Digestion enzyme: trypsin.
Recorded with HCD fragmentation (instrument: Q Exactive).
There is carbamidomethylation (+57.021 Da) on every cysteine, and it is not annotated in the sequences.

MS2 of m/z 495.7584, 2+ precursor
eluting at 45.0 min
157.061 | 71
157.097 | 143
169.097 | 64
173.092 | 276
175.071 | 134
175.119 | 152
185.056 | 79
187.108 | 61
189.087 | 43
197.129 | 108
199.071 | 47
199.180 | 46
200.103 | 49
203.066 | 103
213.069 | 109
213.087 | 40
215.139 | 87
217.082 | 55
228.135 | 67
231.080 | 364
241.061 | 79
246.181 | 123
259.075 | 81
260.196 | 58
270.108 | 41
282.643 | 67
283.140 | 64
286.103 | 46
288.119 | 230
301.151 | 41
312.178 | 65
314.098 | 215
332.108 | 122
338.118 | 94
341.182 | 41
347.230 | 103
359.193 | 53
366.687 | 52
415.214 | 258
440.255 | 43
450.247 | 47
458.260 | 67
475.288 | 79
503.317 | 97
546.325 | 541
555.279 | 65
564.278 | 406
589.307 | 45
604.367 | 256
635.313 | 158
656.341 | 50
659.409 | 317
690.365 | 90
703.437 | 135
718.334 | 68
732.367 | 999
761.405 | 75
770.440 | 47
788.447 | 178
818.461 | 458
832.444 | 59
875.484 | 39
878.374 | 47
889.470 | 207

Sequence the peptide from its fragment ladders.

At charge 2+, a precursor m/z of 495.7584 gives a neutral mass of 989.502 Da.

y series from the C-terminal end, starting value H2O + H+ (19.018):
y2 246.181: +227.163 = a gap that could be K + V
y3 347.230: +101.049 = T
y4 475.288: +128.058 = Q
y5 546.325: +71.037 = A
y6 659.409: +113.084 = L/I
y7 788.447: +129.038 = E
y8 875.484: +87.037 = S
Subtracting the last y ion from MH+: 115.03 = tentatively D

For the b series, read from the N-terminus and start from a proton (1.007):
b2 203.066: +202.059 = a gap that could be A + M, or D + S
b3 332.108: +129.042 = E

Combined: [gap 115.03]SELAQT[gap 227.163]. These steps give only the mass of each gap. Mass does not tell L from I, so L stands for either.

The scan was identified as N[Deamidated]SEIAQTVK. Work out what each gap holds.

115.03 = N[Deamidated] (calculated 115.027)
227.163 = VK (calculated 227.163)
Its calculated mass is 989.503 Da, and the precursor gives 989.502.

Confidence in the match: confident
Ion assignments: {"a2": 175.071, "b2-H2O": 185.056, "b2": 203.066, "y2": 246.181, "AQT-H2O internal": 283.140, "AQT internal": 301.151, "b3-H2O": 314.098, "b3": 332.108, "y3": 347.230, "y4-NH3": 458.260, "y4": 475.288, "y5": 546.325, "y6": 659.409, "y7-H2O": 770.440, "y7": 788.447, "y8": 875.484}